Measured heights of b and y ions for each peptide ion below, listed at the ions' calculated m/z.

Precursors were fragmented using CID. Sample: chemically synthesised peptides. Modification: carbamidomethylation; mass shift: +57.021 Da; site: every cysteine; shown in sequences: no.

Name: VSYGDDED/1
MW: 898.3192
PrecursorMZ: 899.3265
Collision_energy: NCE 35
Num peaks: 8
378.1143 1 y3
493.1413 2 y4
522.2195 10 b5
550.1627 9 y5
637.2464 18 b6
713.2261 100 y6
766.2890 46 b7
800.2581 10 y7

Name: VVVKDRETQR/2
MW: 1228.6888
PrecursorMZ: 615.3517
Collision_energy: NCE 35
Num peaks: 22
175.1190 9 y1
199.1441 19 b2
298.2125 7 b3
303.1775 7 y2
345.1881 56 y5²⁺
402.7016 7 y6²⁺
404.2252 63 y3
426.3075 9 b4
466.7491 7 y7²⁺
516.2833 28 y8²⁺
528.2958 9 b9²⁺
533.2678 63 y4
541.3344 100 b5
565.8174 16 y9²⁺
689.3689 95 y5
697.4355 9 b6
804.3959 12 y6
826.4781 30 b7
927.5258 5 b8
932.4908 2 y7
1031.5592 2 y8
1055.5844 40 b9

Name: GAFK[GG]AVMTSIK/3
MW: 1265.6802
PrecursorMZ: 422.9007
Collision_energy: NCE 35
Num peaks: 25
129.0659 5 b2
147.1128 2 y1
224.6419 5 y4²⁺
260.1969 10 y2
276.1343 5 b3
290.1622 24 y5²⁺
295.1583 15 b5²⁺
339.6964 17 y6²⁺
344.6925 74 b6²⁺
347.2289 16 y3
375.2149 19 y7²⁺
410.2127 26 b7²⁺
448.2766 38 y4
460.7366 8 b8²⁺
496.2839 11 y8²⁺
504.2526 3 b9²⁺
518.2722 10 b4
560.7946 14 b10²⁺
569.8181 81 y9²⁺
579.3171 100 y5
589.3093 21 b5
605.3367 4 y10²⁺
678.3855 12 y6
688.3777 13 b6
749.4226 5 y7

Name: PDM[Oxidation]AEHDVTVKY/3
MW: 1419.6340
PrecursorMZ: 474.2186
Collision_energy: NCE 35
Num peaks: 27
155.5917 3 y2²⁺
182.0812 51 y1
213.0870 12 b2
310.1761 22 y2
349.1341 29 b6²⁺
360.1224 15 b3
406.6476 66 b7²⁺
409.2445 12 y3
431.1595 18 b4
456.1818 100 b8²⁺
495.7482 3 y8²⁺
506.7057 22 b9²⁺
510.2922 24 y4
531.2667 51 y9²⁺
556.2399 21 b10²⁺
560.2021 12 b5
604.7844 26 y10²⁺
609.3607 46 y5
620.2874 79 b11²⁺
662.2979 57 y11²⁺
697.2610 10 b6
724.3876 24 y6
812.2880 4 b7
861.4465 1 y7
911.3564 4 b8
1012.4041 7 b9
1111.4724 15 b10

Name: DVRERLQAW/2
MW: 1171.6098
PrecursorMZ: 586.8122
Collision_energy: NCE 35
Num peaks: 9
205.0972 2 y1
276.1343 1 y2
449.2487 1 b7²⁺
479.7645 2 y7²⁺
484.7672 2 b8²⁺
500.2463 2 b4
529.2987 100 y8²⁺
673.3780 2 y5
802.4206 2 y6

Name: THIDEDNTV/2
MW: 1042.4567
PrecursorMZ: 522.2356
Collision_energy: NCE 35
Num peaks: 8
219.1339 3 y2
448.2038 1 y4
463.6961 100 b8²⁺
467.2249 1 b4
596.2675 3 b5
711.2944 3 b6
825.3373 10 b7
926.3850 23 b8

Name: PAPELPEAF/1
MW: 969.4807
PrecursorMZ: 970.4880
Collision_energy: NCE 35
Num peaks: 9
395.1925 9 b4
463.2187 43 y4
508.2766 49 b5
576.3028 16 y5
605.3293 1 b6
734.3719 9 b7
802.3981 100 y7
805.4091 58 b8
873.4352 3 y8

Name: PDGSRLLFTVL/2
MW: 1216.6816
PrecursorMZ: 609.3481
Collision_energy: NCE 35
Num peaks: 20
213.0870 3 b2
231.1703 13 y2
332.2180 6 y3
370.2085 3 b7²⁺
431.2815 2 y7²⁺
443.7427 33 b8²⁺
479.2864 15 y4
494.2665 73 b9²⁺
513.2416 4 b5
543.8007 100 b10²⁺
560.8217 3 y10²⁺
592.3705 3 y5
626.3256 8 b6
705.4545 1 y6
739.4097 38 b7
886.4781 38 b8
987.5258 23 b9
1005.6091 6 y9
1086.5942 5 b10
1120.6361 3 y10

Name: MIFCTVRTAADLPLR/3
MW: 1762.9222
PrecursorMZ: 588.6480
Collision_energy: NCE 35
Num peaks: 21
245.1318 7 b2
385.2558 10 y3
392.2002 2 b3
454.7277 3 b7²⁺
498.3398 10 y4
505.2515 4 b8²⁺
540.7701 9 b9²⁺
552.2309 3 b4
556.3328 3 y10²⁺
576.2886 7 b10²⁺
606.8566 7 y11²⁺
613.3668 12 y5
633.8021 12 b11²⁺
684.4039 24 y6
686.8719 14 y12²⁺
690.3441 6 b12²⁺
752.3470 3 b6
755.4410 1 y7
760.4061 100 y13²⁺
816.9481 6 y14²⁺
856.4887 3 y8

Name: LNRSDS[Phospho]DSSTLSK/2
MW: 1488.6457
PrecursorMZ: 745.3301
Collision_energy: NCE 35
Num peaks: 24
234.1448 11 y2
347.2289 7 y3
384.2354 11 b3
448.2766 9 y4
471.2674 2 b4
535.3086 6 y5
553.7161 3 y10²⁺
572.2194 1 b10²⁺
586.2944 58 b5
622.3406 56 y6
628.7614 4 b11²⁺
631.7667 13 y11²⁺
672.2774 12 b12²⁺
688.7881 25 y12²⁺
737.3676 100 y7
753.2927 3 b6
868.3196 26 b7
904.3659 26 y8
955.3517 4 b8
1019.3929 2 y9
1106.4249 9 y10
1143.4314 1 b10
1256.5155 10 b11
1343.5475 2 b12